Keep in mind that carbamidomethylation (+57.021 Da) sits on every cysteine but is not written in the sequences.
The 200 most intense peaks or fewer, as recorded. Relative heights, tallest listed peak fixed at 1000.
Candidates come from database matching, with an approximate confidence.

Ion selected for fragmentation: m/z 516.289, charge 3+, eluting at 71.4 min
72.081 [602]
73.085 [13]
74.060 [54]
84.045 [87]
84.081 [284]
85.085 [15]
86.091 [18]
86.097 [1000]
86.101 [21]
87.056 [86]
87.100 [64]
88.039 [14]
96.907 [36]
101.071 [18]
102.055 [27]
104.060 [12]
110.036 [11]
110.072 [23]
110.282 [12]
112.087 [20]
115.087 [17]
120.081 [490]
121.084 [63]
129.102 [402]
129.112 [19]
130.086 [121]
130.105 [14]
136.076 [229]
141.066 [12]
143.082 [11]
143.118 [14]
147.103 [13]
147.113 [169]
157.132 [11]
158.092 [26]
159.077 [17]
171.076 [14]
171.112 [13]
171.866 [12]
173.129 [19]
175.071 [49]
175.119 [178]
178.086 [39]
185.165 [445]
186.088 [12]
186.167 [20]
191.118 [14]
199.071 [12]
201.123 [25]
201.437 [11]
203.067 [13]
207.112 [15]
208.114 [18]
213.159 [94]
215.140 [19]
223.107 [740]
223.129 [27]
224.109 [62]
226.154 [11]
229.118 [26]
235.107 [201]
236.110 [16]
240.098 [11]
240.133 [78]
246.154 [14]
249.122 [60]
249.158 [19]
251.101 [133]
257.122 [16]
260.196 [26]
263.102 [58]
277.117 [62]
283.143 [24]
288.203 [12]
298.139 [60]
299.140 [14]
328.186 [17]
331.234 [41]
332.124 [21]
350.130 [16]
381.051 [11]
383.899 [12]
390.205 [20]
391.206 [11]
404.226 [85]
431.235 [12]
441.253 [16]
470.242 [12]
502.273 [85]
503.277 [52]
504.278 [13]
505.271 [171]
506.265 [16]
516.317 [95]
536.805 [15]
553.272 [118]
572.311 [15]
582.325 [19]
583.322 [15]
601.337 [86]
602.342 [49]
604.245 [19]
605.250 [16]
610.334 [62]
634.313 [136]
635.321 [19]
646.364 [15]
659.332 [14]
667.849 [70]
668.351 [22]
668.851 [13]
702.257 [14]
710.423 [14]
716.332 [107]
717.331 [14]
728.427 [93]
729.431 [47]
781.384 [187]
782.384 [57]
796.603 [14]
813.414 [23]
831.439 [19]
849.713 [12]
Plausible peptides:
- VIDFSEKPKGDALK (0.98)
Modified residues: none
Chemical formula: C70H115N17O22
Measured neutral mass: 1545.845 Da
Order not fixed by the main ion series: V1-I2, S5-K7, P8-D11
Fragment matches: y1 147.11, y1++ 74.06, y2 260.20, y3 331.23, y7 728.43, y10++ 536.81, y11++ 610.33, y12++ 667.85, b2 213.16, b3 328.19, y1-H2O 129.10, y1-NH3 130.09, y7-H2O 710.42, y11-H2O++ 601.34, y12-NH3++ 659.33, a2 185.17, int(ID-CO) 201.12, int(FS-CO) 207.11, int(KP) 226.15, int(ID) 229.12, int(FS) 235.11, int(DF) 263.10, int(PKGDAL) 582.33, imm(V) 72.08, imm(E-H2O) 84.05, imm(K-NH3) 84.08, imm(L/I) 86.10, imm(D) 88.04, imm(E) 102.06, imm(F) 120.08, imm(V) iso1 73.09, imm(K-NH3) iso1 85.09, imm(L/I) iso1 87.10, imm(F) iso1 121.08, y1-H2O iso1 130.11, a2 iso1 186.17, int(FS) iso1 236.11, y12++ iso1 668.35, y12++ iso2 668.85, y7 iso1 729.43
Likely co-fragmented peptide: SYFETGTAR, 2+, precursor 516.24. Ions: y1 175.12, y2 246.15, b2 251.10, y4 404.23, y5 505.27, y6 634.31, y7 781.38

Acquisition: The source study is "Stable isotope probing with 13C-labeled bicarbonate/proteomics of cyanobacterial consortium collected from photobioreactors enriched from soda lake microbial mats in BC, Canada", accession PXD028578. The proteins had been digested by trypsin. Peptides were fragmented with HCD and the spectra were recorded on Q Exactive.